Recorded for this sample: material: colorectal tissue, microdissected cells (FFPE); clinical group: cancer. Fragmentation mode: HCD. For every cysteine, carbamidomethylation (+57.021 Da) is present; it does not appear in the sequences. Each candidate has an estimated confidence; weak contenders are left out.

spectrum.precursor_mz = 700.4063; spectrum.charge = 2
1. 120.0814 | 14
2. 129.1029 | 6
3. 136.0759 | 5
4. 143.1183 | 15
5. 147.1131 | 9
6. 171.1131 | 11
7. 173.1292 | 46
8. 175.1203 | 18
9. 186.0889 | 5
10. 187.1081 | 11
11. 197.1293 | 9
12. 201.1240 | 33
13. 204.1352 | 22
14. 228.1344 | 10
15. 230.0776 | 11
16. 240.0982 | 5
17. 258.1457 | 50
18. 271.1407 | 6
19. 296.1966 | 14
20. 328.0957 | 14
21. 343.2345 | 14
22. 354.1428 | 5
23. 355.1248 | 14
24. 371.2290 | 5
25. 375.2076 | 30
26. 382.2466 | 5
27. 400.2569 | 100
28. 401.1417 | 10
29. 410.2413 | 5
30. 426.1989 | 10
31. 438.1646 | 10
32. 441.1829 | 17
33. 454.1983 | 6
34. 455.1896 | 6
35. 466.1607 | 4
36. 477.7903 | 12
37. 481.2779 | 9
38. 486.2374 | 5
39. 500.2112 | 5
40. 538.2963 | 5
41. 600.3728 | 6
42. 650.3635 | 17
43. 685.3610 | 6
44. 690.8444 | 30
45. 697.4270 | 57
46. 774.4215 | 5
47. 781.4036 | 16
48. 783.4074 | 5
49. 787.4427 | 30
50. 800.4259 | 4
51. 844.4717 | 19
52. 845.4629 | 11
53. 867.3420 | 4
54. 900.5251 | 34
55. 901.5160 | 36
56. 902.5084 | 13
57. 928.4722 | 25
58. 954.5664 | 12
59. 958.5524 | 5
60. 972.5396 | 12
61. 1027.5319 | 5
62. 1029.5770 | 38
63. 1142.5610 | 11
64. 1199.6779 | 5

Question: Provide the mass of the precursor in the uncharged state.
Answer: Result 1398.798 Da; calc: (m/z − 1.00728) × 2.

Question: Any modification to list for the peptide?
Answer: The answer is no.

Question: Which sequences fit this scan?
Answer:
1. SLGLGAGFPSIPVGK - 99%

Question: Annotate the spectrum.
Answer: 120.0814 F immonium; 129.1029 y1-H2O; 143.1183 int. LG-CO; 147.1131 y1; 171.1131 int. LG; 173.1292 a2; 186.0889 int. GAG; 187.1081 y2-NH3; 197.1293 int. PV; 201.1240 b2; 204.1352 y2; 228.1344 int. GLG; 258.1457 b3; 343.2345 a4; 371.2290 b4; 382.2466 y4-H2O; 400.2569 y4; 410.2413 b5-H2O; 481.2779 b6-H2O; 538.2963 b7-H2O; 600.3728 y6; 685.3610 b8-H2O; 697.4270 y7; 800.4259 b9; 901.5160 y9; 1029.5770 y11; 1199.6779 y13

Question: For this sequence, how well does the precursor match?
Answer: Calculated m/z: 700.4008; error: +7.8 ppm.